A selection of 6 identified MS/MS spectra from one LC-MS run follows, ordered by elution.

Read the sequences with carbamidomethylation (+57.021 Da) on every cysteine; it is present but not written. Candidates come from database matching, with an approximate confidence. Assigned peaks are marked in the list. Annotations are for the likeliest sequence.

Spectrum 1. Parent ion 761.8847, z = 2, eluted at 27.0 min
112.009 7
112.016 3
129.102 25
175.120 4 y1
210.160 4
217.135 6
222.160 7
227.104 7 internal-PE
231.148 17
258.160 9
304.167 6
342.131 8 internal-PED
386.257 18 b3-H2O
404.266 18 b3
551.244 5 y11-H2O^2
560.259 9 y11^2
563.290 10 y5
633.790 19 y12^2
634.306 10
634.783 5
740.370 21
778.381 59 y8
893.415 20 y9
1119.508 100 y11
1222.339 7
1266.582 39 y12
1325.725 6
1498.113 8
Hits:
- KKFPEDGSAPYGAR (90%)
Backbone bonds with an ion: 6 of 13 | Protein: Fructose-1,6-bisphosphatase isozyme 2 (FBP2, O00757) | Position in protein: 231-244 | Neutral mass: 1521.755 Da

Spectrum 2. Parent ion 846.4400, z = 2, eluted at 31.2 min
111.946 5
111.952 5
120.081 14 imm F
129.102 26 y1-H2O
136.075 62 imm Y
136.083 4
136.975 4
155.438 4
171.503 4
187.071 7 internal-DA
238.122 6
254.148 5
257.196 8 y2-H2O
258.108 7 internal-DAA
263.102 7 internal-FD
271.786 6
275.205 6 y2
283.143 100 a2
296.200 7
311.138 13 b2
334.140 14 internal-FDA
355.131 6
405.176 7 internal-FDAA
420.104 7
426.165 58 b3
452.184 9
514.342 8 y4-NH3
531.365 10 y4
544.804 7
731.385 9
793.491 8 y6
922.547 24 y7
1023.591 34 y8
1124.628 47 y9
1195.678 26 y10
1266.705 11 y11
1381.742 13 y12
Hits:
- YFDAATTEYVQKKK (90%)
Backbone bonds with an ion: 9 of 13 | Protein: Fructose-1,6-bisphosphatase isozyme 2 (FBP2, O00757) | Position in protein: 219-232 | Neutral mass: 1690.865 Da

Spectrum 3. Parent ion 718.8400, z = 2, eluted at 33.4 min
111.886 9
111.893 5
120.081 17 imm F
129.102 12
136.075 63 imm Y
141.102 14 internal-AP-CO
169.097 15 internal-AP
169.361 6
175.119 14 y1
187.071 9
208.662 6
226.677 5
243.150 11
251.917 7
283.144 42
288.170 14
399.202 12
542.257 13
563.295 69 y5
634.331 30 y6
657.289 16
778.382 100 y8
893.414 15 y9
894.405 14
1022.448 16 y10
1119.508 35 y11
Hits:
- [Acetyl]-KFPEDGSAPYGAR (99%)
Backbone bonds with an ion: 7 of 12 | Protein: Fructose-1,6-bisphosphatase isozyme 2 (FBP2, O00757) | Position in protein: 232-244 | Neutral mass: 1435.665 Da

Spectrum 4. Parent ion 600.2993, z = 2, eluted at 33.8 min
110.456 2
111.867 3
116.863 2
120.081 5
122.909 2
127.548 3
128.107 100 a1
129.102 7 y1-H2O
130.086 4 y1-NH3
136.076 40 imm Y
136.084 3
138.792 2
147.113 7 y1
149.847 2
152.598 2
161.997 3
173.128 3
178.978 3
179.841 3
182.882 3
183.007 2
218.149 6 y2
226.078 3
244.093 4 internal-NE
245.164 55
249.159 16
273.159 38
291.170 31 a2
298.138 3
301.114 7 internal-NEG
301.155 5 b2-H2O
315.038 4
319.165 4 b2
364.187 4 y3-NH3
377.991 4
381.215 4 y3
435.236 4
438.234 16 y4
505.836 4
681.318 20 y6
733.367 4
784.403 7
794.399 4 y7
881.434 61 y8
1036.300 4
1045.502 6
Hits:
- [Acetyl]-IYSLNEGYAK (99%)
Backbone bonds with an ion: 7 of 9 | Protein: Fructose-1,6-bisphosphatase isozyme 2 (FBP2, O00757) | Position in protein: 209-218 | Neutral mass: 1198.584 Da

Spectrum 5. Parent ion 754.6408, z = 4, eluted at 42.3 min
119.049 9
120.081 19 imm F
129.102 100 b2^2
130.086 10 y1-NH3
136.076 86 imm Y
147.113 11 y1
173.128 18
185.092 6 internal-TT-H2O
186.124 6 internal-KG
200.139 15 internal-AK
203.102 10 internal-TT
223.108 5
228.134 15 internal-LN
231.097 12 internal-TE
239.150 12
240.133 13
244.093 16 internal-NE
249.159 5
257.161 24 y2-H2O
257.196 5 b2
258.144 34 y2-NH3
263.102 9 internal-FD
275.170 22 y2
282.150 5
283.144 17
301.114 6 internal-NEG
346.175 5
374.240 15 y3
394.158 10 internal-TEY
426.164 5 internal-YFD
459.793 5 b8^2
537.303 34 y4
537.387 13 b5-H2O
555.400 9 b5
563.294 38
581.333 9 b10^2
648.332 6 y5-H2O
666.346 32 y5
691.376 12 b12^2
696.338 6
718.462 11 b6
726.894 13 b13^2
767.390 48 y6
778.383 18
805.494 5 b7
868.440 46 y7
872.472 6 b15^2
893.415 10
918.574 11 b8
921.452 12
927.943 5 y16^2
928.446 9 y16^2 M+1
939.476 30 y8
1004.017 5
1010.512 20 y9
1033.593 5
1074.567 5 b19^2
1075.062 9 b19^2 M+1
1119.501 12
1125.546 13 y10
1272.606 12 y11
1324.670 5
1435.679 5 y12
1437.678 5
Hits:
- KKGKIYSLNEGYAKYFDAATTEYVQK (99%)
Backbone bonds with an ion: 20 of 25 | Protein: Fructose-1,6-bisphosphatase isozyme 2 (FBP2, O00757) | Position in protein: 205-230 | Neutral mass: 3014.534 Da

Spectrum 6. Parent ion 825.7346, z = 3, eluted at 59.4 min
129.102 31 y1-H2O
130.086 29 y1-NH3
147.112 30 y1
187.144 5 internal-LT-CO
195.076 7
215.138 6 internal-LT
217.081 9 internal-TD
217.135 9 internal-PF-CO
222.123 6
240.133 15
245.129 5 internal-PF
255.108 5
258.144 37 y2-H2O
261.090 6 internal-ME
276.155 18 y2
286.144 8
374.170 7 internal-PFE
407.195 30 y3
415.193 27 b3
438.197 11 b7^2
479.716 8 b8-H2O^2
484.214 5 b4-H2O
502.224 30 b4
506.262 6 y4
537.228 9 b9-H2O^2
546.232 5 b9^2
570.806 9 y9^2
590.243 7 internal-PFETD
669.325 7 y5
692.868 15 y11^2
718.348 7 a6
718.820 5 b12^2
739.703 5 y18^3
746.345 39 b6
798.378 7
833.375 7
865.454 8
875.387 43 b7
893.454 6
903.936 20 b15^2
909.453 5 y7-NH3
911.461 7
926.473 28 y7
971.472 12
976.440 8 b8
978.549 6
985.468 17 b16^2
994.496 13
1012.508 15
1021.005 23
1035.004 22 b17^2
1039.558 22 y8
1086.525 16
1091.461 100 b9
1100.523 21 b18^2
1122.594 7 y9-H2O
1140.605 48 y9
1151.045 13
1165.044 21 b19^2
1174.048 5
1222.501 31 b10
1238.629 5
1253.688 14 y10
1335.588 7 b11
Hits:
- [Acetyl]-TDRSPFETDMLTLTRYVMEK (99%)
Backbone bonds with an ion: 16 of 19 | Protein: Fructose-1,6-bisphosphatase isozyme 2 (FBP2, O00757) | Position in protein: 2-21 | Neutral mass: 2474.182 Da

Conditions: Organism of origin: Homo sapiens. Proteolysis: trypsin. Tandem mass spectra were obtained by HCD.